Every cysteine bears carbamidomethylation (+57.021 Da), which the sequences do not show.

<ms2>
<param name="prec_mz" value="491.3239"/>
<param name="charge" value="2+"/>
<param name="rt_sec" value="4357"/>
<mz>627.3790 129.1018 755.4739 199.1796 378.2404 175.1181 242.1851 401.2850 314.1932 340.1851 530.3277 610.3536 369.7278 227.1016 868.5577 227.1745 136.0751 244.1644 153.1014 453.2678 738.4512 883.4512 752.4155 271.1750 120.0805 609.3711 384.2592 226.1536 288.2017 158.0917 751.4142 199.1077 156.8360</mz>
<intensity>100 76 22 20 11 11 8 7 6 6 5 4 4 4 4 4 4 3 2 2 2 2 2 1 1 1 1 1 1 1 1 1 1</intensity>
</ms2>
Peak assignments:
175.1181 → y1 +R
288.2017 → y2 +I
401.2850 → y3 +I
227.1016 → b2 +PE
340.1851 → b3 +L
453.2678 → b4 +I
158.0917 → y1-NH3
271.1750 → y2-NH3
384.2592 → y3-NH3
199.1077 → a2
Peptide call: PELIKIIR
P(correct): 90%
Precursor error: -5.1 ppm
Explained intensity: 11%
Bond coverage: 6 of 7
Observed mass: 980.633 Da
Residues whose order the peaks leave open: P1-E2

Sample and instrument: Biological source: Mus musculus. Experimental condition: material: male germ cells; fraction: fraction 4. Proteins were cut into peptides with trypsin. Spectra from Q Exactive HF, fragmentation method HCD.